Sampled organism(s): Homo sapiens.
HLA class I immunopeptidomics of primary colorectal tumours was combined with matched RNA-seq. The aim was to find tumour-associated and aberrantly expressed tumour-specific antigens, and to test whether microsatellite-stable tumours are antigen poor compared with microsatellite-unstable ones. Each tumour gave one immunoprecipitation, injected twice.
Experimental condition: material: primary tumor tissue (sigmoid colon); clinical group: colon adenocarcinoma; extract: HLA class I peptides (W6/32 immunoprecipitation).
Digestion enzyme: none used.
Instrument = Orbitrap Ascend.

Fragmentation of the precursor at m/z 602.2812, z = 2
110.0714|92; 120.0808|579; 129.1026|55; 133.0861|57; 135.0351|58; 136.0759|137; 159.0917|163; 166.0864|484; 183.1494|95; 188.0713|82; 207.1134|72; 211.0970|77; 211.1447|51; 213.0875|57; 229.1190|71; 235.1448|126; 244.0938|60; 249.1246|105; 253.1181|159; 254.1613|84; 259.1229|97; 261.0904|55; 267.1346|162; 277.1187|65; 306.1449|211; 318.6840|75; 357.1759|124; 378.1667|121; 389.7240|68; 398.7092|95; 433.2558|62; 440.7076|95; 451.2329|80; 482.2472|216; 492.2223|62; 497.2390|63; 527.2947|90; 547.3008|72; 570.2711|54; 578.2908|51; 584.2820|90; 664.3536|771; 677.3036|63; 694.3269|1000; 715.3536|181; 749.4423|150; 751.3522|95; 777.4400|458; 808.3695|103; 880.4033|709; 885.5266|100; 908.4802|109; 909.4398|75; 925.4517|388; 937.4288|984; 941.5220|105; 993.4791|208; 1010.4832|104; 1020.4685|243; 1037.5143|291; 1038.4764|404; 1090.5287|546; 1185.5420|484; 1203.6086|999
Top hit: RPNNPDWGTF
P(correct): 99%
Also possible: none in contention
Elemental formula: C54H74N16O16; Monoisotopic mass: 1202.5469 Da; Share of listed intensity explained: 44%; Backbone bonds with an ion: 6 of 9; Organism: Homo sapiens; Neutral mass: 1202.548 Da; Order not fixed by the main ion series: R1-P2, P5-D6
Explained peaks: 120.08 -> Imm-F; 159.09 -> Imm-W; 166.09 -> y1+; 213.09 -> internal PD; 249.12 -> y2-H2O+; 254.16 -> b2+; 267.13 -> y2+; 306.14 -> y3-H2O+; 440.71 -> b7++; 482.25 -> b4+; 492.22 -> y4-H2O+; 677.30 -> b6-NH3+; 694.33 -> b6+; 880.40 -> b7+; 909.44 -> a8+; 937.43 -> b8+; 1010.48 -> a9+; 1020.47 -> b9-H2O+; 1038.48 -> b9+
Another precursor seems to contribute: REIAGHIMEF (2+), giving 527.29 -> b5+; 664.35 -> b6+; 777.44 -> b7+; 908.48 -> b8+; 1037.51 -> b9+